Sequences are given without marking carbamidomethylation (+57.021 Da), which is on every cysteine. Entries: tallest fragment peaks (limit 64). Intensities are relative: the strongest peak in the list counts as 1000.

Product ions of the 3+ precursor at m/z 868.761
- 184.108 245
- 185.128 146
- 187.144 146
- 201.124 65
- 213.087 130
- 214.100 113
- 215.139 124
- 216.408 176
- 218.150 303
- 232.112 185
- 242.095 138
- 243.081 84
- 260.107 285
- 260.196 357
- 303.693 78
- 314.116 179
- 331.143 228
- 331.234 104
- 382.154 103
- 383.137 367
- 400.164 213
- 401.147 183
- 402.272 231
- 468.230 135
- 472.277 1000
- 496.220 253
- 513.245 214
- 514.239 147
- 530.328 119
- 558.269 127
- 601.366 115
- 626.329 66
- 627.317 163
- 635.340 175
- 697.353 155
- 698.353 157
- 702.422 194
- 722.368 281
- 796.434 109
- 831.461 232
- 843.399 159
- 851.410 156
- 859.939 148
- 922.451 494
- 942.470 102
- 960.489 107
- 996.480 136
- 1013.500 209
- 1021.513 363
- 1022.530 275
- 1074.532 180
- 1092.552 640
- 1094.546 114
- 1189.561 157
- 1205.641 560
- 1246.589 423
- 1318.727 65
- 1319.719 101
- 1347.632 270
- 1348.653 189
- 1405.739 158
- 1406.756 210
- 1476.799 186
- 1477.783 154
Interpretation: ALQNMGVEVAMLTGDNEETAQAIAK
Confidence: 0.99
Molecular formula: C108H182N30O40S2
Measured neutral mass: 2603.261 Da
Matched peaks: 185.128 b2, 201.124 y2-NH3, 218.150 y2, 331.234 y3, 402.272 y4, 530.328 y5, 558.269 b5, 601.366 y6, 702.422 y7, 831.461 y8, 843.399 b8, 942.470 b9, 960.489 y9, 996.480 b10-NH3, 1013.500 b10, 1074.532 y10, 1189.561 y11, 1246.589 y12, 1347.632 y13
Likely co-fragmented peptide: QMASILAVAESYPDLK, 2+, precursor 868.45. Ions: 260.107 b2, 260.196 y2, 331.143 b3, 472.277 y4, 635.340 y5, 722.368 y6, 851.410 y7, 922.451 y8, 1021.513 y9, 1092.552 y10, 1205.641 y11, 1318.727 y12, 1476.799 y14

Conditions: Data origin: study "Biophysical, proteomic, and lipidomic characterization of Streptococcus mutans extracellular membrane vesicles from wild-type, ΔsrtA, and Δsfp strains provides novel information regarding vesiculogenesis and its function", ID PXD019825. The sample material stems from Streptococcus mutans serotype C. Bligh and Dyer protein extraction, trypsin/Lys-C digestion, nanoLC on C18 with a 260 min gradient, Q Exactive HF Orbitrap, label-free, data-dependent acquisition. Experimental condition: material: cytoplasmic membrane; medium: Terleckyj defined medium; genotype: sfp deletion. Enzymatic digestion was performed using trypsin. The instrument in this experiment was Q Exactive HF.